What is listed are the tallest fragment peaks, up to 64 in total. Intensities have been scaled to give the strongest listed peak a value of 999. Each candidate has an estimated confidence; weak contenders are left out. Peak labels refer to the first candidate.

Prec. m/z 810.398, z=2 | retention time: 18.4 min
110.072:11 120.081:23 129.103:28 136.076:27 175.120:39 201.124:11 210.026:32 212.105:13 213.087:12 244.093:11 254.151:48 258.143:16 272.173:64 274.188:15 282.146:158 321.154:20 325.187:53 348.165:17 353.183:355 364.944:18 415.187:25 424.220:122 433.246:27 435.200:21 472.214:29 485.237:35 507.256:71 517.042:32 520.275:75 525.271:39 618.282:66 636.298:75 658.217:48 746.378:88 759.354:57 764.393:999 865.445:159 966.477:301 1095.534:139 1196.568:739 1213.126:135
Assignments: [(433.246, "y4"), (520.275, "y5"), (764.393, "y7"), (865.445, "y8"), (1095.534, "y10"), (282.146, "b3"), (353.183, "b4"), (424.220, "b5"), (525.271, "b6"), (129.103, "y1-H2O"), (258.143, "y2-NH3"), (746.378, "y7-H2O"), (507.256, "b6-H2O"), (636.298, "b7-H2O"), (254.151, "a3"), (325.187, "a4"), (120.081, "immonium F")]
Putative peptide: (pyro)-QAVAATETTPFSSAQK (99%)
Modifications: cyclisation to pyroglutamate on the N-terminus; Theoretical neutral mass: 1618.7839 Da; Explained intensity: 58%; Cleavages seen: 8 of 15; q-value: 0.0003; From protein: Transmembrane protein (BN1205_083240, B9QE07); Protein positions: 724-739; Measured neutral mass: 1618.781 Da

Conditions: Organisms in this study: Toxoplasma gondii RH and Toxoplasma gondii PRU. The study asks which proteins bind the Toxoplasma gondii MORC protein, a transcriptional repressor of sexual commitment. HA-Flag-tagged MORC was affinity purified from tachyzoites of two strains (RH and Pru, both lacking ku80), and the co-purified proteins were separated by gel and identified by tandem mass spectrometry. Conditions of this sample: genotype: HA-Flag-tagged MORC, ku80 knockout; material: parasite cell extract, affinity purified eluate gel band; treatment: anti-FLAG pull-down of MORC. Enzyme: trypsin.